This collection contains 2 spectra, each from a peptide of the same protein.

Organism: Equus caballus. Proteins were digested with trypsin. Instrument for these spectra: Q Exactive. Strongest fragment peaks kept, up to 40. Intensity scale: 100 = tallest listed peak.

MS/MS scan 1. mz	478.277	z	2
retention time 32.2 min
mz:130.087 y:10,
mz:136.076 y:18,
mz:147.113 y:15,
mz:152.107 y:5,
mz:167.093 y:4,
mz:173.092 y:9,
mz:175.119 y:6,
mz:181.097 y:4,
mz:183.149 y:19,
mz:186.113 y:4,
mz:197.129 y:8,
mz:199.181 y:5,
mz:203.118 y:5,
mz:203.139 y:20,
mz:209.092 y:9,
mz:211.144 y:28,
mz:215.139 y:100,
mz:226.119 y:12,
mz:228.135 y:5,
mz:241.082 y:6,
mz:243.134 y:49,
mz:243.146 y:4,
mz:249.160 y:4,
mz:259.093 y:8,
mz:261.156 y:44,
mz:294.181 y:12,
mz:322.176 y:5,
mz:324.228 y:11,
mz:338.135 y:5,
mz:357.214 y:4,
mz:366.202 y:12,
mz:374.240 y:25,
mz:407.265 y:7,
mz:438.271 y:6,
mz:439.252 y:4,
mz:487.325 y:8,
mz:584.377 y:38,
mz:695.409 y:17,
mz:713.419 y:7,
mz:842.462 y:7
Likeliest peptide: LEEPLLNK (firm)
Explained peaks:
m/z 147.113: y_1
m/z 261.156: y_2
m/z 374.240: y_3
m/z 487.325: y_4
m/z 584.377: y_5
m/z 713.419: y_6
m/z 357.214: y_6²⁺
m/z 842.462: y_7
m/z 243.134: b_2
m/z 130.087: y_1-NH3
m/z 243.146: y_2-H2O
m/z 215.139: a_2
m/z 183.149: internal PL-CO
m/z 211.144: internal PL
m/z 228.135: internal LN
m/z 241.082: internal EE-H2O
m/z 259.093: internal EE
m/z 324.228: internal PLL
m/z 438.271: internal PLLN

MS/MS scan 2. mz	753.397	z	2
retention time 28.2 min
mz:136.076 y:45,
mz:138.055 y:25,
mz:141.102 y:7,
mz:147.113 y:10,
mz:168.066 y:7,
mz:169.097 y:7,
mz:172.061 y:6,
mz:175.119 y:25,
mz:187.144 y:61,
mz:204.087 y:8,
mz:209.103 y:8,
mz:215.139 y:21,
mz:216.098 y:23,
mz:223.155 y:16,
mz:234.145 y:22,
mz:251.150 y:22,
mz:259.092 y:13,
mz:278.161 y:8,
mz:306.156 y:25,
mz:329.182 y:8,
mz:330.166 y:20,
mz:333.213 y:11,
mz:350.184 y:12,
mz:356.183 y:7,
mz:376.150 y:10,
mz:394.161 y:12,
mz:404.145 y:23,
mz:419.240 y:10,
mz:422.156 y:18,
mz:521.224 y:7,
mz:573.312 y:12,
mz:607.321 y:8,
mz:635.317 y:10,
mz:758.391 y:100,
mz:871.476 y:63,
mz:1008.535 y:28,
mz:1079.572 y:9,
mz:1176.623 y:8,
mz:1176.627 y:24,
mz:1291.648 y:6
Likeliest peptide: TLDPAHLGQNGVQR (firm)
Explained peaks:
m/z 175.119: y_1
m/z 573.312: y_5
m/z 758.391: y_7
m/z 871.476: y_8
m/z 1008.535: y_9
m/z 1079.572: y_10
m/z 1176.623: y_11
m/z 1291.648: y_12
m/z 215.139: b_2
m/z 330.166: b_3
m/z 635.317: b_6
m/z 187.144: a_2
m/z 607.321: a_6
m/z 141.102: internal PA-CO
m/z 169.097: internal PA
m/z 209.103: internal AH
m/z 223.155: internal HL-CO
m/z 251.150: internal HL
m/z 306.156: internal PAH
m/z 419.240: internal PAHL

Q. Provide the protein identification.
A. Complement C3 (C3, F7BTW7).